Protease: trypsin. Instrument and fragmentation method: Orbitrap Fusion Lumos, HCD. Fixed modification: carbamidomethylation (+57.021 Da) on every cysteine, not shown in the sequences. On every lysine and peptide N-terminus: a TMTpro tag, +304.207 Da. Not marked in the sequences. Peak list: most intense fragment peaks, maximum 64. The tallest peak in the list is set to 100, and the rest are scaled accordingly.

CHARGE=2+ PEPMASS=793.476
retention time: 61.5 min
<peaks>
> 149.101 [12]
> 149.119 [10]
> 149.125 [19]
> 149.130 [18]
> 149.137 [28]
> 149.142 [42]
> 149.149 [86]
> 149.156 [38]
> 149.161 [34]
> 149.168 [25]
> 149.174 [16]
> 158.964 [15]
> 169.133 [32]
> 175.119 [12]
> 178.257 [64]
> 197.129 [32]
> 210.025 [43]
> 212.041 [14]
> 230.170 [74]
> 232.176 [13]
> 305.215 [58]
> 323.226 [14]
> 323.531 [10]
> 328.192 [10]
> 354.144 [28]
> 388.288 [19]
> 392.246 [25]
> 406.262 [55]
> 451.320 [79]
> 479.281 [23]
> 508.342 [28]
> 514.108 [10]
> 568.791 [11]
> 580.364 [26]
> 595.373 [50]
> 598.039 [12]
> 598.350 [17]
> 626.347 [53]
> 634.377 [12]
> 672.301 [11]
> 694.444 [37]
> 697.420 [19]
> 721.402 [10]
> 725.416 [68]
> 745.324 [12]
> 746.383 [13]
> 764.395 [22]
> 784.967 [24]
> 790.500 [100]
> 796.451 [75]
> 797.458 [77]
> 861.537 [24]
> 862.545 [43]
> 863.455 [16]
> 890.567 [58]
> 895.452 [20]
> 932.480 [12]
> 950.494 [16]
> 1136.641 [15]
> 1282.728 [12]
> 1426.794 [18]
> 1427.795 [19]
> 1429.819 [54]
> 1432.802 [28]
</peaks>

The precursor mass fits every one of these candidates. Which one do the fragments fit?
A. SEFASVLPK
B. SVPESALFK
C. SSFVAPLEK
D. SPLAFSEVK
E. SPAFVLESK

C.

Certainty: 99%
Peak identities: 451.320 (y1) | 580.364 (y2) | 790.500 (y4) | 861.537 (y5) | 392.246 (b1) | 479.281 (b2) | 626.347 (b3) | 725.416 (b4) | 796.451 (b5) | 598.350 (a3) | 697.420 (a4) | 784.967 (precursor-NH3^2) | 305.215 (whole tag) | 797.458 (b5 M+1)